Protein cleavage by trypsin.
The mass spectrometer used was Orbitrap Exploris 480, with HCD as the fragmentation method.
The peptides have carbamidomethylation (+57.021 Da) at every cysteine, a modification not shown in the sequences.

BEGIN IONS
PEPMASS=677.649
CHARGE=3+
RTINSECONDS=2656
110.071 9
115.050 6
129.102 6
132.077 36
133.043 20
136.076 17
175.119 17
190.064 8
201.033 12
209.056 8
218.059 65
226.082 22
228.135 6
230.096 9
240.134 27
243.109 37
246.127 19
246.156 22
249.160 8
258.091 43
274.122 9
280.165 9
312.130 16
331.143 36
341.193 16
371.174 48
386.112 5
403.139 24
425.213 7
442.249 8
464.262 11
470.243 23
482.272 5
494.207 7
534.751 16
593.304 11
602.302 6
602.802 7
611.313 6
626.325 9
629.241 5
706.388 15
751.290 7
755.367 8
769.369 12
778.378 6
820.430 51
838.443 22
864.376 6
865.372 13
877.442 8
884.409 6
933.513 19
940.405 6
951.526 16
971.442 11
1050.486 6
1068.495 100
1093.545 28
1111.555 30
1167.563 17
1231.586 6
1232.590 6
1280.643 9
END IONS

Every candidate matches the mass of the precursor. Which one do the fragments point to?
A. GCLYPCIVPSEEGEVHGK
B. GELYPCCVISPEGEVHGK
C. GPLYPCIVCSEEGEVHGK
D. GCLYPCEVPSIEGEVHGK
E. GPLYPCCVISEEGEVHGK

The answer is A.

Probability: 99%
Ions assigned:
| m/z | ion |
|---|---|
| 1068.50 | y10+ |
| 218.06 | b2+ |
| 371.17 | int(PCI) |
| 331.14 | b3+ |
| 470.24 | int(PCIV) |
| 133.04 | immonium C(cam) |
| 1167.56 | y11+ |
| 136.08 | immonium Y |
| 341.19 | y3+ |
| 534.75 | y10++ |
| 769.37 | y14++ |
| 971.44 | y9+ |
| 110.07 | immonium H |
| 1280.64 | y12+ |
| 626.33 | y6+ |
| 190.06 | a2+ |
| 755.37 | y7+ |
| 494.21 | b4+ |
| 751.29 | b6+ |
| 864.38 | b7+ |
| 884.41 | y8+ |
| 129.10 | y1-H2O+ |
| 1050.49 | y10-H2O+ |
| 629.24 | int(PSEEGE) |